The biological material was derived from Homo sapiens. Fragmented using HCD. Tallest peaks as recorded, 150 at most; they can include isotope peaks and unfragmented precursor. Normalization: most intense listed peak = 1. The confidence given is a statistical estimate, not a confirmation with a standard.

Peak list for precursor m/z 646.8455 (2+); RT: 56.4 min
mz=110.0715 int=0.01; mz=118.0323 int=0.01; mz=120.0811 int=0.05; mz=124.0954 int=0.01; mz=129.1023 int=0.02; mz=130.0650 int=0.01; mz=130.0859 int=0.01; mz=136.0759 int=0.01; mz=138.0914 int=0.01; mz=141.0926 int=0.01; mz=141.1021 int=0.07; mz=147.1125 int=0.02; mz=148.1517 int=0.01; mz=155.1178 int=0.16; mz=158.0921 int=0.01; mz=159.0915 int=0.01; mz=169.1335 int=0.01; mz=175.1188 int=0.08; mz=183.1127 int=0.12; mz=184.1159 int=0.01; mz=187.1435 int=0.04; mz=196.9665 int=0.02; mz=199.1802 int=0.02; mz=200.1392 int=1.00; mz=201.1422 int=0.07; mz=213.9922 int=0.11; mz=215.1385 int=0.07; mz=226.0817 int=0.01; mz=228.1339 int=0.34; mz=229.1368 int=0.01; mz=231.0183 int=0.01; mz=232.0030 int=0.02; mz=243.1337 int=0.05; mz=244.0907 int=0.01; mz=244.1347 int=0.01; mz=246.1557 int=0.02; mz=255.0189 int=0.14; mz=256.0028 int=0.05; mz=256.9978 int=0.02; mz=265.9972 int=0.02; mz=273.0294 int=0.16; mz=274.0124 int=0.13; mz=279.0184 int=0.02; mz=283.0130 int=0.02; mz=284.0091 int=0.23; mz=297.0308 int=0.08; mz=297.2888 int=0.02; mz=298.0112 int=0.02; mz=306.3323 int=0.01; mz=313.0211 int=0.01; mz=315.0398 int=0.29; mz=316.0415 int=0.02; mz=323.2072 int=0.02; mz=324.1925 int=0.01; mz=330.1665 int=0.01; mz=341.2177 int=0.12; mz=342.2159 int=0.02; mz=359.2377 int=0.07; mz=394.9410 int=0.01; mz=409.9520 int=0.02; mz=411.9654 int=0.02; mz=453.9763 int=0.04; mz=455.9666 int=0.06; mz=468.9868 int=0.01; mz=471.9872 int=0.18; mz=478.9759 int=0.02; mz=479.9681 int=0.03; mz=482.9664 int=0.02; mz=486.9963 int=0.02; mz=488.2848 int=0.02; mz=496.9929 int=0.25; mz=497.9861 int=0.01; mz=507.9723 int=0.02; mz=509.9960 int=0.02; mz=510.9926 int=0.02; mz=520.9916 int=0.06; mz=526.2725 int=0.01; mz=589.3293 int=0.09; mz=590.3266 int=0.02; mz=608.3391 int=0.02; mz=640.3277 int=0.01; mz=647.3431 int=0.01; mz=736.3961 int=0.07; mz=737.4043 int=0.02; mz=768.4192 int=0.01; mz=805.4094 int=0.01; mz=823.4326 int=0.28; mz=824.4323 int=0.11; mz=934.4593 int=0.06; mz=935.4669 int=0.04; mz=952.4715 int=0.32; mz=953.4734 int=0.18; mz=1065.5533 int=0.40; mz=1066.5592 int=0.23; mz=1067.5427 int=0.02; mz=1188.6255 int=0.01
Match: NIIESFTELAR (near certain)
Mods: none | Monoisotopic mass: 1291.6772 Da | Intensity explained: 57% | Bond coverage: 9 of 10 | Order not fixed by the main ion series: N1-I2
Ion assignments:
imm F: 120.0811
y1-NH3: 158.0921
y1: 175.1188
a2: 200.1392
a2 isotope: 201.1422
internal IE-CO: 215.1385
b2: 228.1339
b2 isotope: 229.1368
internal IE: 243.1337
internal IE isotope: 244.1347
y2: 246.1557
b3-H2O: 323.2072
b3-NH3: 324.1925
internal IES: 330.1665
b3: 341.2177
y3-NH3: 342.2159
y3: 359.2377
y4: 488.2848
y5: 589.3293
y6: 736.3961
y6 isotope: 737.4043
b7: 805.4094
y7: 823.4326
y7 isotope: 824.4323
b8: 934.4593
b8 isotope: 935.4669
y8: 952.4715
y8 isotope: 953.4734
y9: 1065.5533
y9 isotope: 1066.5592